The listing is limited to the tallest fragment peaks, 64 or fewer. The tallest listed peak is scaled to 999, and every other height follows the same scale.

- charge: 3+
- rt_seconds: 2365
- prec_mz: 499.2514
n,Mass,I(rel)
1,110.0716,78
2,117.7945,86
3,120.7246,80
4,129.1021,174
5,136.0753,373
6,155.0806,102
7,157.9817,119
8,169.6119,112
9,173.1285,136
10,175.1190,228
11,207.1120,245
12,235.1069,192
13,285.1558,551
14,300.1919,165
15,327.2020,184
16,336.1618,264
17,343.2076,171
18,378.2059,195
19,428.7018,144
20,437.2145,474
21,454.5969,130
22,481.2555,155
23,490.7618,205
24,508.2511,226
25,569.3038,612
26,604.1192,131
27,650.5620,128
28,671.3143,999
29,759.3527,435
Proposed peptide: KTVDEEGPAPEAPR
Chance of being right: 0.90
Modified residues: none
Molecular formula: C63H102N18O24
Monoisotopic mass: 1494.7314 Da
Species: Arabidopsis thaliana
Peptide ends: one end was not made by the enzyme
Peak assignments:
- 569.3038: y5
- 285.1558: y5^2+
- 759.3527: b7
- 175.1190: y1
- 343.2076: y3
- 428.7018: b8^2+

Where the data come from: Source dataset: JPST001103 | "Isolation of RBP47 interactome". Species sampled: Arabidopsis thaliana. The sample: material: leaf; extract: anti-GFP immunoprecipitate, on-bead tryptic digest. Digestion: trypsin. Run on LTQ Orbitrap.